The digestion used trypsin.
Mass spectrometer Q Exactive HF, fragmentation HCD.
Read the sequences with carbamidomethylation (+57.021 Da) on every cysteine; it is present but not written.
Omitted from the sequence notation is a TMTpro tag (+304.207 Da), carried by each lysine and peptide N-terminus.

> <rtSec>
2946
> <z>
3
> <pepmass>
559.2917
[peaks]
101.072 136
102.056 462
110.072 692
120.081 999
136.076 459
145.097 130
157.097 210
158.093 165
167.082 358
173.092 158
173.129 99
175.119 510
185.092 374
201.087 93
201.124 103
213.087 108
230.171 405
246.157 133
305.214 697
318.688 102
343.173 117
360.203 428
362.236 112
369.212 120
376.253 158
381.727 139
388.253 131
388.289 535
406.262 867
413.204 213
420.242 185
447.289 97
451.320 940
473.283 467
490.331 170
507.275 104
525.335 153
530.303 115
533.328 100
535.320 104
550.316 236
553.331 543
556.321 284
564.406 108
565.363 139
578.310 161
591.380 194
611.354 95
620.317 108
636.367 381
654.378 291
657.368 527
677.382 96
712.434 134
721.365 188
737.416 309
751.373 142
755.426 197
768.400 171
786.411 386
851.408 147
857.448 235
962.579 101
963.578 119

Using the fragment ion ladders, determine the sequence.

The precursor at m/z 559.2917 with charge 3+ has a neutral mass of 1674.853 Da.

Start at 19.018 (water plus a proton) and follow the y series from the C-terminus:
y1 175.119: +156.101 = R
y2 246.157: +71.038 = A
y3 360.203: +114.046 = N
y4 473.283: +113.080 = L/I
y5 620.317: +147.034 = M(+15.99)
y6 721.365: +101.048 = T
Remaining mass between the last y ion and MH+: 954.50 = a gap that this step does not resolve

Reading the b ions from the N-terminus, with a proton (1.007) as the start:
b1 406.262: +405.255 = T with the terminal +304.21
b2 553.331: +147.069 = F
b3 654.378: +101.047 = T
b4 755.426: +101.048 = T

Between the cleavages of b 755.426 and y 721.365, by the precursor mass: 200.08 = a gap, perhaps A + E

These singly charged ions give only part of the sequence: TFTT[gap 200.08]TM(ox)LNAR. Any L could be I.

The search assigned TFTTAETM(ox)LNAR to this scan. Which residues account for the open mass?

AE accounts for the 200.08 gap (calc. 200.080).
Its calculated mass is 1674.857 Da, and the precursor gives 1674.853.

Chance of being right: 0.99
Fragment assignments: y1 = 175.119, y2 = 246.157, y3 = 360.203, y4 = 473.283, y5 = 620.317, y6 = 721.365, b1 = 406.262, b2 = 553.331, b3 = 654.378, b4 = 755.426, y1-NH3 = 158.093, y3-NH3 = 343.173, y5-CH4SO = 556.321, y6-CH4SO = 657.368, y7-CH4SO = 786.411, y8-CH4SO = 857.448, b2-H2O = 535.320, b3-H2O = 636.367, b4-H2O = 737.416, a2 = 525.335, imm. E = 102.056, imm. F = 120.081, tag ion = 305.214